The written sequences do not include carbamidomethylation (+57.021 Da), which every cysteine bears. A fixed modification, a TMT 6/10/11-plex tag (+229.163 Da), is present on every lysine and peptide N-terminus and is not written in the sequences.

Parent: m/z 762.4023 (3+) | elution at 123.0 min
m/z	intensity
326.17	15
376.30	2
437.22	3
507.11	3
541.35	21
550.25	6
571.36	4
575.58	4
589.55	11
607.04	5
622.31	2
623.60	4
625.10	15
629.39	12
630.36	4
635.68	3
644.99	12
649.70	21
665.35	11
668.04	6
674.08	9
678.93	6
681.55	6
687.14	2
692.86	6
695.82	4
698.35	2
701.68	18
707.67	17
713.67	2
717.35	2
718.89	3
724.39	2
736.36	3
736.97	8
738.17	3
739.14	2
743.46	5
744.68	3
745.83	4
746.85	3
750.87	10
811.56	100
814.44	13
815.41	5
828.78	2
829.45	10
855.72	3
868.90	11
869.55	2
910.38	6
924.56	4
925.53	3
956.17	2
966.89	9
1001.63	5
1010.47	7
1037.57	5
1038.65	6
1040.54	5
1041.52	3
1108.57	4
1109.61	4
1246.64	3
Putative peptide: VANDNAPEHALRPGFLSTF
Confidence: very strong
PTMs: only the fixed ones
Elemental formula: C100[13C]4H158N27[15N]O30
Calculated mass: 2284.1803 Da
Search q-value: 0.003
Protein match: Ragulator complex protein LAMTOR3 (LAMTOR3, Q9UHA4)
Peptide ends: one end was not made by the enzyme
Fragment annotation:
326.17	15	?
376.30	2	?
437.22	3	?
507.11	3	?
541.35	21	?
550.25	6	?
571.36	4	?
575.58	4	?
589.55	11	b9²⁺
607.04	5	?
622.31	2	?
623.60	4	?
625.10	15	b10²⁺
629.39	12	b4
630.36	4	b4 isotope
635.68	3	?
644.99	12	b16³⁺
649.70	21	?
665.35	11	?
668.04	6	?
674.08	9	b17³⁺
678.93	6	?
681.55	6	b11²⁺
687.14	2	?
692.86	6	?
695.82	4	?
698.35	2	?
701.68	18	?
707.67	17	b18³⁺
713.67	2	?
717.35	2	?
718.89	3	?
724.39	2	?
736.36	3	y13²⁺
736.97	8	?
738.17	3	?
739.14	2	?
743.46	5	b5
744.68	3	?
745.83	4	?
746.85	3	?
750.87	10	b12-NH3²⁺ or b12-H2O²⁺
811.56	100	?
814.44	13	b6
815.41	5	b6 isotope
828.78	2	?
829.45	10	?
855.72	3	?
868.90	11	?
869.55	2	?
910.38	6	?
924.56	4	y8
925.53	3	?
956.17	2	?
966.89	9	b16²⁺
1001.63	5	?
1010.47	7	?
1037.57	5	y9
1038.65	6	?
1040.54	5	b8
1041.52	3	b8 isotope
1108.57	4	y10
1109.61	4	?
1246.64	3	?

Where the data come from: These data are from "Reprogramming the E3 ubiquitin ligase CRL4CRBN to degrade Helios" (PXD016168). Sample organism: Homo sapiens. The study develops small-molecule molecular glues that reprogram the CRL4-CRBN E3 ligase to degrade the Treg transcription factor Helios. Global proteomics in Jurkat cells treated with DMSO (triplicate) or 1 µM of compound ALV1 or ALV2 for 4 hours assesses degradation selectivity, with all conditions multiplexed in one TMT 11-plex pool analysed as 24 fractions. Sample details: run type: fraction series; strain: Jurkat; material: cells; health: T-cell acute lymphoblastic leukemia cell line; time: 4 hours; tmt channels: vehicle (DMSO) x3, ALV1 1 µM, ALV2 1 µM; fraction: 3. Proteins were digested with trypsin. These are CID spectra acquired on Orbitrap Fusion Lumos. Fragments were measured at unit resolution, so match them within 0.5 m/z.